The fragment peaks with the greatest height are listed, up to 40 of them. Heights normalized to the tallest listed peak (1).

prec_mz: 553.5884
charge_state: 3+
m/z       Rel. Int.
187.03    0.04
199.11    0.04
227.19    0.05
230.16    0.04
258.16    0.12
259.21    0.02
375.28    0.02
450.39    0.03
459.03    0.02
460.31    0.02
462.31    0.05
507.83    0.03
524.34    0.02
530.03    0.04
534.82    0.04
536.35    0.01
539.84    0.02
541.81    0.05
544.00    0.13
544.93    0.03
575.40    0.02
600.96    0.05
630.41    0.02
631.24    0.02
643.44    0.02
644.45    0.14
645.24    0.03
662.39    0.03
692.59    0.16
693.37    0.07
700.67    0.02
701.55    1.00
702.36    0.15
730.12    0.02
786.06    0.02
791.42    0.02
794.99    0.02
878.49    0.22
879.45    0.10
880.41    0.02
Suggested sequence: AWNSWDTTNLHGEK
ID confidence: 90%
Mods: none
Molecular formula: C73H103N21O24
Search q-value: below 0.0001
Neutral mass: 1657.743 Da
Stretches of unproven order: A1-W2, T7-K14
Peak identities: y12^2 = 701.55, b12^2 or y12-H2O^2 = 692.59, y11^2 = 644.45, b2 = 258.16, y10^2 = 600.96, y9^2 = 507.83, y8^2 = 450.39

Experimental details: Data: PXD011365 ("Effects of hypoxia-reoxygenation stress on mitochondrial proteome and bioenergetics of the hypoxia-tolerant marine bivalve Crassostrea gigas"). Sample source (organism): Magallana gigas. Experimental condition: material: gill mitochondria; extract: phosphoprotein-enriched mitochondrial proteins. For digestion, trypsin was used. Fragments were measured at unit resolution, so match them within 0.5 m/z.